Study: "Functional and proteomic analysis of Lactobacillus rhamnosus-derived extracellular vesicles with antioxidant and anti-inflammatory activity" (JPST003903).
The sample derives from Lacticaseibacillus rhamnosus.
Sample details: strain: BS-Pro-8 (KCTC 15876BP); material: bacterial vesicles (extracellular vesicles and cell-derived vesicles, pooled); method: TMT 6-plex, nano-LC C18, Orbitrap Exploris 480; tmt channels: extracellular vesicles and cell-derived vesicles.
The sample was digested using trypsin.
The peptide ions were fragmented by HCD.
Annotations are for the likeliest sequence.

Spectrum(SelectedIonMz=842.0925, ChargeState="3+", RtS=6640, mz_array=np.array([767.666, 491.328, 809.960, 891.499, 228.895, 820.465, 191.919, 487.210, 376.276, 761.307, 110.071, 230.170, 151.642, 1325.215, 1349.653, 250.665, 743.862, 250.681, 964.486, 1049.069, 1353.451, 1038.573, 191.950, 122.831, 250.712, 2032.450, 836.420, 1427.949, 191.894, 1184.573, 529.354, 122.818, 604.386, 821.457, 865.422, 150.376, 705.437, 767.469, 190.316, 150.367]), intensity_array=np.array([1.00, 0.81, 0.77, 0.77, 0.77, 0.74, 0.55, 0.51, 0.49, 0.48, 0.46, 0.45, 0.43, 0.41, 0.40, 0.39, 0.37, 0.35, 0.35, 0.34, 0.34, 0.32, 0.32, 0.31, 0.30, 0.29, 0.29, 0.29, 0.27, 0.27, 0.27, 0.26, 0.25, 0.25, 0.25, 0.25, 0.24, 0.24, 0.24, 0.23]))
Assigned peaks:
376.276  y1
604.386  y3
705.437  y4
820.465  y5
891.499  y6
1038.573  y7
865.422  b7
964.486  b8
1349.653  b12
743.862  b13++
836.420  p-NH3+++
110.071  imm H
230.170  whole tag
Match: [+229.1629]-FGSSADAVAEANHFAN[+0.9840]TLDK[+229.1629] (0.90)
Mods: a TMT 6/10/11-plex tag on the N-terminus, deamidation on N16 and a TMT 6/10/11-plex tag on K20
Bond coverage: 9 of 19
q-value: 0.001
Order taken from the database: F1-A7, A9-N12, L18-D19